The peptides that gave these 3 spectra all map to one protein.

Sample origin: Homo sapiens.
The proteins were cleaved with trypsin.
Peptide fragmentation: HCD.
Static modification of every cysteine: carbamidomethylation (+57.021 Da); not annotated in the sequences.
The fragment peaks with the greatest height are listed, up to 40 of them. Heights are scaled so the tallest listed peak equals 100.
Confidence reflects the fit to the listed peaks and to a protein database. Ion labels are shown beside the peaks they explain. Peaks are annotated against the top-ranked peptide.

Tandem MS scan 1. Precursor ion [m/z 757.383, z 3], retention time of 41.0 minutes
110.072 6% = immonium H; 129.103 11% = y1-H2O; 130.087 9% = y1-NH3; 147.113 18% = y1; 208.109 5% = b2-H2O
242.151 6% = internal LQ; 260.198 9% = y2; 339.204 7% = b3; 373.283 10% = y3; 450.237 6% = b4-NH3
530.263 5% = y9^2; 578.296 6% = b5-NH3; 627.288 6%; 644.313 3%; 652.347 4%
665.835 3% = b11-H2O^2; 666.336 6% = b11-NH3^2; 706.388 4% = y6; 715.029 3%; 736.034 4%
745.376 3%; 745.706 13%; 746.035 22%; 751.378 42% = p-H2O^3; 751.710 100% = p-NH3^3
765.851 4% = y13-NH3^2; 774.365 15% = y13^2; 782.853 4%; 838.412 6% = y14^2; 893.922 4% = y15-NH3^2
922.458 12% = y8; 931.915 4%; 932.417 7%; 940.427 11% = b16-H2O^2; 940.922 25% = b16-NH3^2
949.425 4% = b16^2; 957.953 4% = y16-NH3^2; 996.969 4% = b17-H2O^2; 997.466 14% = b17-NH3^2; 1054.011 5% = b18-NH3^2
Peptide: QPLQQKPYNNHSEMSDLLK [firm]

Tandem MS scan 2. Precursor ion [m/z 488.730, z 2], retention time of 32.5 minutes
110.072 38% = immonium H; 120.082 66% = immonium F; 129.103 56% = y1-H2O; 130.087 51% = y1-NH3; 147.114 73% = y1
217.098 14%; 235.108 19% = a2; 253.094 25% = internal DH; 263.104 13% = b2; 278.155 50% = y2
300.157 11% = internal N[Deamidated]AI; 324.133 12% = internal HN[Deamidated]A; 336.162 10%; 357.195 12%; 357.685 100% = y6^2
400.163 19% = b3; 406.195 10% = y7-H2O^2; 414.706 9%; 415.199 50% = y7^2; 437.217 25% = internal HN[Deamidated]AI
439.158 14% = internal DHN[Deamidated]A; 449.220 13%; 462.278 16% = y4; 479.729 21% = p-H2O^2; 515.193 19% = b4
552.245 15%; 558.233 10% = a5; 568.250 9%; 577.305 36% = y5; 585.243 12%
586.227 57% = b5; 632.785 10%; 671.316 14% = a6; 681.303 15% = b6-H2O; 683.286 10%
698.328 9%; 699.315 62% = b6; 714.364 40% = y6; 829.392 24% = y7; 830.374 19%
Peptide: FDHN[Deamidated]AIMK [good]

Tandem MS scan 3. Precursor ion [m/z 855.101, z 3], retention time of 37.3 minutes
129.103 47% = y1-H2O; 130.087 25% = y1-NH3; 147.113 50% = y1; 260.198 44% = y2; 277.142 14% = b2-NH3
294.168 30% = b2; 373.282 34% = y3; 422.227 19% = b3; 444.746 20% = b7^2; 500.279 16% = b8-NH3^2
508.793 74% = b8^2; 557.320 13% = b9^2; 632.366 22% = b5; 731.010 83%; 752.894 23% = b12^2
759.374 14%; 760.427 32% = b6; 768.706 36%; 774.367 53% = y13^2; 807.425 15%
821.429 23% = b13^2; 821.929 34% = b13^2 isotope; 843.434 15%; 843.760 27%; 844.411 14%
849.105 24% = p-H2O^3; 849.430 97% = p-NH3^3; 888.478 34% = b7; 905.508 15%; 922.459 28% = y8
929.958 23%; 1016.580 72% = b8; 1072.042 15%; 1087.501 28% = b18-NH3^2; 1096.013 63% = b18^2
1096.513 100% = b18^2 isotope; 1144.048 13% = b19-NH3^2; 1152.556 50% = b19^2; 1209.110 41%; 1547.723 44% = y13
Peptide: HRQPLQQKPYNNHSEMSDLLK [firm]

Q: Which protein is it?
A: m7GpppN-mRNA hydrolase (DCP2, Q8IU60).

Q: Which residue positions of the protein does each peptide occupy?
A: HRQPLQQKPYNNHSEMSDLLK (292-312), QPLQQKPYNNHSEMSDLLK (294-312), FDHNAIMK (409-416).

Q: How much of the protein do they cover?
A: Together they cover 29 out of 420 residues (7%).